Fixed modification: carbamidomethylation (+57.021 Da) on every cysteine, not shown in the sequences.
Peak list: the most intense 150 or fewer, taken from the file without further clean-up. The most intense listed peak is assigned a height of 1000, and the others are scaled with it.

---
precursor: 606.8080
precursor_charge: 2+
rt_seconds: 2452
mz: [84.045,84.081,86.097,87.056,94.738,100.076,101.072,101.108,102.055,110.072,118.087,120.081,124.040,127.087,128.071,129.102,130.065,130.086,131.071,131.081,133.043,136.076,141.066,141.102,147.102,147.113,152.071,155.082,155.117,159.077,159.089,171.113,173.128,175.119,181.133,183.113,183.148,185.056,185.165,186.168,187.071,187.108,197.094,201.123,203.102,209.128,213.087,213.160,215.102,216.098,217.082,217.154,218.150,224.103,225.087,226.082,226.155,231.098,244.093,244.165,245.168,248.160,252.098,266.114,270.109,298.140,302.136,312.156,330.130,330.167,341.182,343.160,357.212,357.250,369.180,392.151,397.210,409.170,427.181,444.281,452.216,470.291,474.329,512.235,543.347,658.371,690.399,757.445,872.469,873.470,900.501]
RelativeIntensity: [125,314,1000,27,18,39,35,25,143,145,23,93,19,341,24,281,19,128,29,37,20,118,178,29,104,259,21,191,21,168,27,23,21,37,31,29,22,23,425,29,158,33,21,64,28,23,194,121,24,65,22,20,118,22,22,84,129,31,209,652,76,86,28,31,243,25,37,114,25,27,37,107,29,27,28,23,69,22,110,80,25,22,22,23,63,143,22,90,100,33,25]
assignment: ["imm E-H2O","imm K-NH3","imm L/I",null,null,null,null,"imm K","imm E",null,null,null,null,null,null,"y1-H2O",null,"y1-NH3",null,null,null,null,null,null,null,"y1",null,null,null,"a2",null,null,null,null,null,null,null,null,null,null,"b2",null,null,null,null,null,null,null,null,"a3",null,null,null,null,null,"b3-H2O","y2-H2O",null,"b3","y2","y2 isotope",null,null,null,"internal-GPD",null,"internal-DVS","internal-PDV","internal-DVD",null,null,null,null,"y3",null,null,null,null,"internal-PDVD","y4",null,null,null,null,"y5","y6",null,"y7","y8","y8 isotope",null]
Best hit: GEGPDVDVSLPK
Confidence in the match: almost certain, 99%
Elemental formula: C52H85N13O20
Calculated mass: 1211.6034 Da
Intensity explained: 58%
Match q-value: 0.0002
Protein's organism: Homo sapiens
Measured neutral mass: 1211.601 Da

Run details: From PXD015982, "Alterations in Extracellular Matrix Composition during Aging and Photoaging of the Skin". Taxon: Homo sapiens. Cryo-milled skin was extracted step-wise into a cellular fraction (NaCl/CHAPS), a soluble ECM fraction (chaotrope) and an insoluble ECM fraction (CNBr digest). Each fraction was digested by FASP with trypsin and analysed by nanoLC C18 120-min gradient on an LTQ Orbitrap Velos with top-20 CID. Recorded for this sample: material: skin, forearm (sun-exposed); extract: cellular fraction (NaCl/CHAPS). Proteins were cut into peptides with trypsin. The data come from LTQ Orbitrap Velos.